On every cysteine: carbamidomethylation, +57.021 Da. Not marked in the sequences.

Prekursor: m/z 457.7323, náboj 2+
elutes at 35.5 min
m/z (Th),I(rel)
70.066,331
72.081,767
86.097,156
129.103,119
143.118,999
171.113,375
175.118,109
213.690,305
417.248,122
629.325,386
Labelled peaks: imm. P 70.07 | imm. V 72.08 | imm. L/I 86.10 | a2 143.12 | b2 171.11 | y1 175.12 | y3 417.25 | y5 629.33
Assignment: AVDPDELR (fairly high)
Modified residues: none; Mass error: -0.5 ppm; Share of listed intensity explained: 88%; Cleavages seen: 4 of 7; Precursor neutral mass: 913.450 Da; Residues whose order the peaks leave open: A1-V2, P4-D5, E6-L7

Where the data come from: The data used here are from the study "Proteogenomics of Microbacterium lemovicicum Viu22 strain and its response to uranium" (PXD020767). Sample organism: Microbacterium sp. LEw-1055. The sample: strain: Viu22. Protease for the digest: trypsin. For these measurements the instrument was Q Exactive HF.